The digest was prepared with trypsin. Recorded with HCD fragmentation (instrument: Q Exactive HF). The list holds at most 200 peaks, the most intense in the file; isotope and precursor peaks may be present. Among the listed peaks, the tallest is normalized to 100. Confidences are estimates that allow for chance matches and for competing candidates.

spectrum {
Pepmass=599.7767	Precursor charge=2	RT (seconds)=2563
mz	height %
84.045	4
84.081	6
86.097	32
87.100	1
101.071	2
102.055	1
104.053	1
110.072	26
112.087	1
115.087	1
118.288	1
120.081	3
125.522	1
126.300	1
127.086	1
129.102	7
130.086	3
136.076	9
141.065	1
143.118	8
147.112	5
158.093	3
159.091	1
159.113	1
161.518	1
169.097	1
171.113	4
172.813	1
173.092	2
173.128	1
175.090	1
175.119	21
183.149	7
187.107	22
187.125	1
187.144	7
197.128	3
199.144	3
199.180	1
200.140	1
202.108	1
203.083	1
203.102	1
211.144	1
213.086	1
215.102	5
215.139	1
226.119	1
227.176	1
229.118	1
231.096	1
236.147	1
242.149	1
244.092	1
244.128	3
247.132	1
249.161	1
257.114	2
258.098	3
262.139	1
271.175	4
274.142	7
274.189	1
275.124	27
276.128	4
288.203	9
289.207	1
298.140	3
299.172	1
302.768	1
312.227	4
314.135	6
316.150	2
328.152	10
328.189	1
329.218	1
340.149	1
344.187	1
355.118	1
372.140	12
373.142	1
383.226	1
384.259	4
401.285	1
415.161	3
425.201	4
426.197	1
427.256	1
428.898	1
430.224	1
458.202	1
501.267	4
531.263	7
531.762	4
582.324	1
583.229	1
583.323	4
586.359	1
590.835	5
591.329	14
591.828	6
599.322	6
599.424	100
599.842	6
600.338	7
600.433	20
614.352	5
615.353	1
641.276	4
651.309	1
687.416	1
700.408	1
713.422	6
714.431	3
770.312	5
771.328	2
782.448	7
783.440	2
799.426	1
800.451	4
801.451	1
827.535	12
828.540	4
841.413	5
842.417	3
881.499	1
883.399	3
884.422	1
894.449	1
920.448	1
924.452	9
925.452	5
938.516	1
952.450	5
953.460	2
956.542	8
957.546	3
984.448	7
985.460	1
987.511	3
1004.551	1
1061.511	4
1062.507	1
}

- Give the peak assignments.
  y1 +K 147.112, y2 +D 262.139, y3 +Y 425.201, y5 +SE 641.276, y6 +E 770.312, y7 +L 883.399, y8 +T 984.448, b2 +DV 215.102, b3 +T 316.150, y1-H2O 129.102, y1-NH3 130.086, y2-H2O 244.128, b3-H2O 298.140, a2 187.107, E-H2O immonium 84.045, K-NH3 immonium 84.081, L/I immonium 86.097, E immonium 102.055, Y immonium 136.076, L/I immonium isotope 87.100, y8 isotope 985.460

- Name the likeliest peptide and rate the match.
  DVTLESEYDK
Posterior probability: 99%

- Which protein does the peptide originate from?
  Cytochrome c oxidase assembly protein COX16 homolog, mitochondrial (Q29QH7), residues 68 to 77 (shared; other genes: 2).

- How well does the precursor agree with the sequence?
  m/z (calc) = 599.7773; error = -1.1 ppm.